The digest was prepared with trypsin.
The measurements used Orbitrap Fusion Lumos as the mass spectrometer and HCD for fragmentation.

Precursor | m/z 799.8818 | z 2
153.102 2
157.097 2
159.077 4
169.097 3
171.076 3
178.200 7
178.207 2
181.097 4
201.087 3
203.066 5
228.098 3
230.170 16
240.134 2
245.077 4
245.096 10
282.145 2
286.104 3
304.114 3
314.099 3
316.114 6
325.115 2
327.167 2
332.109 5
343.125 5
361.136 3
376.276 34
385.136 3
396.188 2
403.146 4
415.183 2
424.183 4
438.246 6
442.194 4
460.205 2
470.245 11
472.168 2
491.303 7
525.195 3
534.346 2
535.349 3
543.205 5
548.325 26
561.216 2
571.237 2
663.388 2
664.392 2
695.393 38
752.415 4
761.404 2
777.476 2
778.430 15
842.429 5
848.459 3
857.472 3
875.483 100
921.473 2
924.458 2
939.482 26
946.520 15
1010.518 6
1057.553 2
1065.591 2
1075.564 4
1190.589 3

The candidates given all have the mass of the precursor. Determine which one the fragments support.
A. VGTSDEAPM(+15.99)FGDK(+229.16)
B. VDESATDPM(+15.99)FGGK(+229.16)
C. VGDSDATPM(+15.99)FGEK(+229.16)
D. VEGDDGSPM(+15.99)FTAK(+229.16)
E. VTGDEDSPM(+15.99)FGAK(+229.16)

Candidate A, VGTSDEAPM(+15.99)FGDK(+229.16). Series b and y, matched ions: 10 for A, 1 for B, 2 for C, 1 for D and 1 for E.

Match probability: 99%
Peaks accounted for:
- 157.097: b2
- 230.170: intact tag
- 240.134: b3-18
- 286.104: int TSD-18
- 304.114: int TSD
- 314.099: int SDE-18
- 316.114: int DEA
- 327.167: b4-18
- 332.109: int SDE
- 361.136: int GTSD
- 376.276: y1
- 403.146: int SDEA
- 438.246: y6-64(2+)
- 442.194: b5-18
- 460.205: b5
- 470.245: y6(2+)
- 491.303: y2
- 548.325: y3
- 571.237: b6-18
- 695.393: y4
- 778.430: y5-64
- 842.429: y5
- 875.483: y6-64
- 921.473: y6-18
- 939.482: y6
- 946.520: y7-64
- 1010.518: y7
- 1075.564: y8-64
- 1190.589: y9-64